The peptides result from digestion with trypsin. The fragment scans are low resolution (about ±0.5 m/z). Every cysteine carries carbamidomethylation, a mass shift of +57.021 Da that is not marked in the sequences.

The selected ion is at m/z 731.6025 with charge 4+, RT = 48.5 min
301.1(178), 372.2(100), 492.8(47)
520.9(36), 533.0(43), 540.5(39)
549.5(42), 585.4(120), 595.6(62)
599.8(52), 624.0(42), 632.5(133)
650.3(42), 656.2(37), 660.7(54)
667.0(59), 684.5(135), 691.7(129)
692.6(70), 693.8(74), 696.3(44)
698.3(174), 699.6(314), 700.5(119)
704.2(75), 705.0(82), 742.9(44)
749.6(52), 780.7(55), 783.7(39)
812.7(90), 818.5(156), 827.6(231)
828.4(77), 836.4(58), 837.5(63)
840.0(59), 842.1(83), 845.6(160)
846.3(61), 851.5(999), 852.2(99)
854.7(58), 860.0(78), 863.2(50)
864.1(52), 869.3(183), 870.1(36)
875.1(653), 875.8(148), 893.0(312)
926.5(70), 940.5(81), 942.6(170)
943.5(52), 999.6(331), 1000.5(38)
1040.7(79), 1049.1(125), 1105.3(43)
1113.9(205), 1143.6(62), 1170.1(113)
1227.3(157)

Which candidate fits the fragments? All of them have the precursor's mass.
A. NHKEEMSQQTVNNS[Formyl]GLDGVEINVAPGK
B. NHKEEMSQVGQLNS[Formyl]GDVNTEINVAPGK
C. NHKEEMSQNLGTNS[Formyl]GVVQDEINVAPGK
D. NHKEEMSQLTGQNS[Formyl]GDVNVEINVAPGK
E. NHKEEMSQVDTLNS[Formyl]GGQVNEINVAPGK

Final answer: D, NHKEEMSQLTGQNS[Formyl]GDVNVEINVAPGK. For the b and y ions, the match counts are 24 for A, 20 for B, 21 for C, 31 for D and 25 for E.

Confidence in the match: fairly confident
Fragment ions: y3 = 301.1, y4 = 372.2, b8(2+) = 492.8, y10(2+) = 520.9, b9(2+) = 549.5, y6 = 585.4, b10(2+) = 599.8, y7 = 698.3, b19(3+) = 699.6, y14-18(2+) = 705.0, b13(2+) = 749.6, b22(3+) = 818.5, y8 = 827.6, y8 M+1 = 828.4, b23(3+) = 851.5, b24(3+) = 875.1, b16(2+) = 893.0, y9 = 926.5, b17(2+) = 942.6, b18(2+) = 999.6, y10 = 1040.7, b19(2+) = 1049.1, b20(2+) = 1113.9, y22(2+) = 1143.6, b21(2+) = 1170.1, b22(2+) = 1227.3